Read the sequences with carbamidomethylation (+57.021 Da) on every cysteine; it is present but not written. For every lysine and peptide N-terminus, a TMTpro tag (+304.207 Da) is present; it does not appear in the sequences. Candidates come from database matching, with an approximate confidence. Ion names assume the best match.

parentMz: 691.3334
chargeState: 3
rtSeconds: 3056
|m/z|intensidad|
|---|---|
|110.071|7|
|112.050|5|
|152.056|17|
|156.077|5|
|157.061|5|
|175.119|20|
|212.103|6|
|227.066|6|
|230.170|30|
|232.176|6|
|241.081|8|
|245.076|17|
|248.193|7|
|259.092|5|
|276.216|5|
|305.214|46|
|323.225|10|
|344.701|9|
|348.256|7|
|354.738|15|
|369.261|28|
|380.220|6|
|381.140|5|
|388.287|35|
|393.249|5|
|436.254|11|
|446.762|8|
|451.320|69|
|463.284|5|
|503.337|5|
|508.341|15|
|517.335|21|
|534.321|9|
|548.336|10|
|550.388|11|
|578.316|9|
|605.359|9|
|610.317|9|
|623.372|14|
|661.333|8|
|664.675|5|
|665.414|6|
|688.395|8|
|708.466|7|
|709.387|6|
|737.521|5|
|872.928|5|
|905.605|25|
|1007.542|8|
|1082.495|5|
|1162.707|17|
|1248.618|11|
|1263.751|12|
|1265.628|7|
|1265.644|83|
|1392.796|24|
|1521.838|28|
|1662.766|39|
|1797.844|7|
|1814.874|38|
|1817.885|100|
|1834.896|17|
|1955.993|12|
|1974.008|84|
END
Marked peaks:
mz,ion
175.119,y1 +R
708.466,y3 +TK
354.738,y3++
436.254,b1 +M
610.317,b3 +SS
709.387,b4 +V
1082.495,b7 +EED
446.762,y5-H3PO4++
1007.542,y6-H3PO4
1265.628,y8-H3PO4
305.214,intact tag
Best match: MSSVEEDS[Phospho]DTKR
Confidence: 0.90
Modified residues: phosphorylation on S8
Calculated mass: 2070.9790 Da
Precursor mass error: -0.3 ppm
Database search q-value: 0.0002
From protein: Scaffold attachment factor B1 (Safb, D3YXK2)
Organism: Mus musculus

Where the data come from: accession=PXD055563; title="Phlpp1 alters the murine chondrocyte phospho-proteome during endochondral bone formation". The sample was prepared from Mus musculus. Conditions of this sample: material: chondrocytes; extract: phosphopeptide enriched (Fe-NTA); fraction: 03. The proteins underwent trypsin digestion. Recorded on Orbitrap Fusion Lumos.